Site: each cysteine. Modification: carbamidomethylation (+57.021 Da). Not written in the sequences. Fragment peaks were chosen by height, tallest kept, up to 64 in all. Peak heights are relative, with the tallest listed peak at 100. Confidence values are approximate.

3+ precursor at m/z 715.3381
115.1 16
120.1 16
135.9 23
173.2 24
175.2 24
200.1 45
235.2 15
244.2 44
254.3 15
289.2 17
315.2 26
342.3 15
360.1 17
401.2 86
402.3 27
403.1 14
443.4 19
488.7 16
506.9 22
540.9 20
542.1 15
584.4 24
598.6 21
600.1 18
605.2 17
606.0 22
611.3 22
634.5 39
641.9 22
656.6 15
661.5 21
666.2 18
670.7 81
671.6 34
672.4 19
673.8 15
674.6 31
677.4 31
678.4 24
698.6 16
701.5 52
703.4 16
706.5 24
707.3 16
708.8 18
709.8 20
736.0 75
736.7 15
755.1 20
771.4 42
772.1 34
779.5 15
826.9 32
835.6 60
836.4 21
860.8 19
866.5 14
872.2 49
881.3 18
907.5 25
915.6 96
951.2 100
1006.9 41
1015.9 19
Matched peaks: y17(2+) = 951.2, y16(2+) = 915.6, y12(2+) = 670.7, b13(2+) or y13(2+) = 736.0, y15(2+) = 835.6, b2 = 244.2, y14(2+) = 771.4, y17(3+) = 634.5, y18(3+) = 677.4, y6 = 674.6, b3 = 315.2, y1 = 175.2, y11(2+) = 641.9, y12-18(2+) = 661.5, y10(2+) = 598.6, y9(2+) = 540.9, b1 = 115.1
Interpretation: (carb)-AEACQAMGSDRLHGEILSR
Confidence in the match: 80%
Measured neutral mass: 2142.992 Da

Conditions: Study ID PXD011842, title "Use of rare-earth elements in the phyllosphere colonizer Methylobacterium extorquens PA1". Sample species: Methylorubrum extorquens PA1. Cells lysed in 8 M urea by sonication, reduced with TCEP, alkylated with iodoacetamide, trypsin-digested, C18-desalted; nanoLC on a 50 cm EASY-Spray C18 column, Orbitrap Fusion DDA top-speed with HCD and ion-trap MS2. The sample: strain: PA1; material: bacterial cells. Proteins were digested with trypsin. MS2 spectra: HCD, acquired on Orbitrap Fusion. Fragments were measured at unit resolution, so match them within 0.5 m/z.